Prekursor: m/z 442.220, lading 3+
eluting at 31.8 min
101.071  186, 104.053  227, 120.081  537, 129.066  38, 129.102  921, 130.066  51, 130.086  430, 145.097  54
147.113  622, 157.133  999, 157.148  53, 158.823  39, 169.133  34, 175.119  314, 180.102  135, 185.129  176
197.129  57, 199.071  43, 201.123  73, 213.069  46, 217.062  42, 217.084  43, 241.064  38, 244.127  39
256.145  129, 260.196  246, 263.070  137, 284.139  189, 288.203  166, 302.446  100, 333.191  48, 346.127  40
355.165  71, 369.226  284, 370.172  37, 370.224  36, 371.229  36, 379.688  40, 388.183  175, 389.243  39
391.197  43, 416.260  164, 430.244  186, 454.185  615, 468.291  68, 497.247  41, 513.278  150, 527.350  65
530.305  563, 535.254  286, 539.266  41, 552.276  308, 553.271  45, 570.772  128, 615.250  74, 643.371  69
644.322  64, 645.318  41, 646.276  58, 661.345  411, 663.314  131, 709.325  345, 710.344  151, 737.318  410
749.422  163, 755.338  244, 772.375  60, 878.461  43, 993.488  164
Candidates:
1) ALM(+15.99)DETMKELK	strong
Matched intensity: 35%; Cleavages seen: 7 of 10; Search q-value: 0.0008; Precursor neutral mass: 1323.638 Da; Residues whose order the peaks leave open: A1-L2, T6-K8
Peak identities: 104.05 (Imm-M); 129.10 (y1-H2O); 130.09 (y1-NH3); 147.11 (y1); 157.13 (a2); 185.13 (b2); 260.20 (y2); 346.13 (internal DET); 371.23 (y3-H2O); 389.24 (y3); 497.25 (y8²⁺); 570.77 (y9²⁺); 749.42 (y6); 878.46 (y7); 993.49 (y8)
Probably co-isolated: KDSGFQMNQLR/3 at m/z 441.89, with 175.12 (y1); 244.13 (b2); 288.20 (y2); 388.18 (b4); 416.26 (y3); 530.31 (y4); 535.25 (b5); 661.35 (y5)

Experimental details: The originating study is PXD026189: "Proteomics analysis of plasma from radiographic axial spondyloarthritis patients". This sample is of Homo sapiens origin. The protease here was trypsin. What were the spectra measured on? Q Exactive HF.